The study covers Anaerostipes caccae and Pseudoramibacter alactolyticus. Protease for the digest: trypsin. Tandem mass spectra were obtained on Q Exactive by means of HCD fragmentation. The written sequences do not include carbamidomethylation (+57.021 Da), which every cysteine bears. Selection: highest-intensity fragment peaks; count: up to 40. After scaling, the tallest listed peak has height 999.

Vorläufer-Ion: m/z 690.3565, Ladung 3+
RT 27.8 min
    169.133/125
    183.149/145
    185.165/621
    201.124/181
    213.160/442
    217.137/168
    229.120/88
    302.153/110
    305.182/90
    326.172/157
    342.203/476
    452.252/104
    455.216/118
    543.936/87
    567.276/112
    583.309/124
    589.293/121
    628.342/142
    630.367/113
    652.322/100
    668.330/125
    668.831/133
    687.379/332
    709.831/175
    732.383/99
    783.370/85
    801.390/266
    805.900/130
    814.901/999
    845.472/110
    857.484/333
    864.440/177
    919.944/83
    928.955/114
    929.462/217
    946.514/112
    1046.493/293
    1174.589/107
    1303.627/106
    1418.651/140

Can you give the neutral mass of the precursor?
Result 2068.048 Da; calc: (m/z − 1.00728) × 3.

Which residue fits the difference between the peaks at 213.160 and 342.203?
They sit 129.043 apart, and that matches glutamate (E) (residue mass 129.043).

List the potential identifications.
LVEVPIDEKGSTPHDFTGK (confidence 0.99)

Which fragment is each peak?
[(185.17, "a2"), (201.12, "int(VE-CO)"), (213.16, "b2"), (229.12, "int(VE)"), (305.18, "y3"), (326.17, "int(EVP)"), (342.20, "b3"), (452.25, "y4"), (455.22, "int(PIDE)"), (567.28, "y5"), (583.31, "int(PIDEK)"), (652.32, "y12++"), (709.83, "y13++"), (783.37, "y7-H2O"), (801.39, "y7"), (805.90, "y15-H2O++"), (814.90, "y15++"), (864.44, "y16++"), (919.94, "y17-H2O++"), (928.96, "y17++"), (929.46, "y17++ 13C"), (1046.49, "y10"), (1174.59, "y11"), (1303.63, "y12"), (1418.65, "y13")]

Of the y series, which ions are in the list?
y3, y4, y5, y7, y10, y11, y12, y13, y15, y16 and y17.